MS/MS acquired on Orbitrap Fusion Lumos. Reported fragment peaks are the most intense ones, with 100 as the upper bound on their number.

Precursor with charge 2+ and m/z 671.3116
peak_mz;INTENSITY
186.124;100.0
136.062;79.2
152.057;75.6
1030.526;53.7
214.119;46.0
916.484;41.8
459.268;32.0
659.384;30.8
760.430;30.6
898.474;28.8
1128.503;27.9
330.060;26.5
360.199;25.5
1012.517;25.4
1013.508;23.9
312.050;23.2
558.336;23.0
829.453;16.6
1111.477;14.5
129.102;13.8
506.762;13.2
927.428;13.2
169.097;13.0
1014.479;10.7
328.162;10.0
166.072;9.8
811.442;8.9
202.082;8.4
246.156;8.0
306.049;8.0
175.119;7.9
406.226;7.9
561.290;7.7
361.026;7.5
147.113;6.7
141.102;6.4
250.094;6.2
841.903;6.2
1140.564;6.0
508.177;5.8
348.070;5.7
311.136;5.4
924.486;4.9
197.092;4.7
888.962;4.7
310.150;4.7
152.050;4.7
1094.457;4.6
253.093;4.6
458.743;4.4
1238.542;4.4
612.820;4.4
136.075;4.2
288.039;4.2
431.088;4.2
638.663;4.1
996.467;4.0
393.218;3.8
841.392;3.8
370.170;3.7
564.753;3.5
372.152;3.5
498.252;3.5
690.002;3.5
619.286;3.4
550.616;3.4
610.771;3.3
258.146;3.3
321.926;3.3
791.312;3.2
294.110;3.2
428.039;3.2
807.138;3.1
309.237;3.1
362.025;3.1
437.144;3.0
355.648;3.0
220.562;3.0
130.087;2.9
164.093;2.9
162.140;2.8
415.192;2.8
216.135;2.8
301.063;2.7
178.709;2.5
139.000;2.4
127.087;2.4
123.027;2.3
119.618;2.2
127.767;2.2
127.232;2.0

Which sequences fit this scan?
{"NVNSS[+79.9663]TTVVNAR": "very high"}

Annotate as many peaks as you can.
186.124,a2
1030.526,y10-H3PO4
214.119,b2
916.484,y9-H3PO4
459.268,y4
659.384,y6
760.430,y7
1128.503,y10
360.199,y3
558.336,y5
829.453,y8-H3PO4
1111.477,y10-NH3
927.428,y8
328.162,b3
202.082,int(NS)
246.156,y2
175.119,y1
311.136,b3-NH3
197.092,b2-NH3
310.150,b3-H2O
458.743,y9-H3PO4(2+)
564.753,y10(2+)
415.192,b4

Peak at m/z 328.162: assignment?
The peak at m/z 328.162 comes from b3, that is, the first 3 residues (NVN), charge 1+.

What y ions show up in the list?
y1, y2, y3, y4, y5, y6, y7, y8 and y10.